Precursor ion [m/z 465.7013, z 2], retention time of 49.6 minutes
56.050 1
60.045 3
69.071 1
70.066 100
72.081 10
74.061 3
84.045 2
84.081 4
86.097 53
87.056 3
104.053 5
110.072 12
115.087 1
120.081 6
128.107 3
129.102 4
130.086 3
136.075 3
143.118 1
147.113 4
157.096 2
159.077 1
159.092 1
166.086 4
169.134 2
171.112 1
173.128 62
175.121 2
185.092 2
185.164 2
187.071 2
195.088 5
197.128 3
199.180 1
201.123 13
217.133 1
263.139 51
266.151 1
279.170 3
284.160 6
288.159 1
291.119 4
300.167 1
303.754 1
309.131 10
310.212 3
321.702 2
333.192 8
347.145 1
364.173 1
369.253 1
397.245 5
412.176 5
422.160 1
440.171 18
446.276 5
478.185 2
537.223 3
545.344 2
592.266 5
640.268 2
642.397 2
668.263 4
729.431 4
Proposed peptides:
  HGNMPMPF - secure
Formula: C41H59N11O10S2 | Calculated mass: 929.3888 Da | Error: -0.8 ppm | Share of listed intensity explained: 48% | Bond coverage: 6 of 7 | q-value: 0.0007 | Precursor neutral mass: 929.388 Da
Assignments: 70.066 = immonium P, 87.056 = immonium N, 104.053 = immonium M, 110.072 = immonium H, 120.081 = immonium F, 166.086 = y1, 195.088 = b2, 263.139 = y2, 291.119 = b3-18, 309.131 = b3, 412.176 = a4, 422.160 = b4-18, 440.171 = b4, 537.223 = b5, 640.268 = a6, 668.263 = b6

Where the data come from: In terms of species, the sample is from Fructobacillus tropaeoli. Recorded for this sample: strain: CRL 2034; material: cell-free extract; medium: MRSf; time: 24 h growth; extract: size-exclusion chromatography selenium peak fraction, trypsin digest. The protease here was trypsin. Fragmentation by HCD; spectra measured on Q Exactive HF.